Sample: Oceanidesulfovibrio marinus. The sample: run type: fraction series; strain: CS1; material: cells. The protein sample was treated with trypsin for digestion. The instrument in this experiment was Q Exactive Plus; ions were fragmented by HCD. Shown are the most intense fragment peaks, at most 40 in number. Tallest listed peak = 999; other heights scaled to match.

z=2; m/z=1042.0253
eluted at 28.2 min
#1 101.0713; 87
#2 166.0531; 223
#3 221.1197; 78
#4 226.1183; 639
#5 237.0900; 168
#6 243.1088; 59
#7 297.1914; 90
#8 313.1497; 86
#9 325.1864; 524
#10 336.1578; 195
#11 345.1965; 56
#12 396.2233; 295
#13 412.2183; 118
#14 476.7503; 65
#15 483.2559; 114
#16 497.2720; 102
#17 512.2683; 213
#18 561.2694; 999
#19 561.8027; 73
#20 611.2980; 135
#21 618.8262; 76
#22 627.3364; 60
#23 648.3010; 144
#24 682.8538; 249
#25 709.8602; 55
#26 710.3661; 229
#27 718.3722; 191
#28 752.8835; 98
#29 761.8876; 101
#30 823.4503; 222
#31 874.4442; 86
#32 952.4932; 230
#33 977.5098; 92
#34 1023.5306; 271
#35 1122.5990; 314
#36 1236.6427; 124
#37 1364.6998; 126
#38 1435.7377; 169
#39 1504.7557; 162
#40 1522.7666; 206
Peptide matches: {"[TMT6plex]-DHEVIEAVNQASPQVAM[Oxidation]": 0.99}
Calculated monoisotopic mass: 2082.0255 Da | Error: +5.1 ppm | Bonds covered: 14 of 16 | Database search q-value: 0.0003 | Protein match: IMP cyclohydrolase (DQK91_04830, A0A6P1ZNU9) | Protein positions: 400-416 | Species: Oceanidesulfovibrio marinus | Neutral mass: 2082.036 Da | Specificity: one end was not made by the enzyme | Residues the ladder does not order: H2-E3, P13-Q14
Identified fragments:
  561.27 y5
  226.12 int PQ
  325.19 int PQV
  1122.60 b8
  396.22 int PQVA
  1023.53 b7
  682.85 b10²⁺
  952.49 b6
  710.37 b4
  166.05 y1
  823.45 b5
  1522.77 b12
  336.16 y3
  718.37 b11²⁺
  1435.74 b11
  237.09 y2
  1504.76 b12-H2O
  648.30 y6
  611.30 b3
  1364.70 b10
  1236.64 b9
  412.22 int SPQV
  497.27 y5-CH4SO
  761.89 b12²⁺
  752.88 b12-H2O²⁺
  101.07 Imm-Q
  313.15 int SPQ
  874.44 b14²⁺
  618.83 b9²⁺
  561.80 b8²⁺
  243.11 int NQ
  345.20 b1
  709.86 b11-NH3²⁺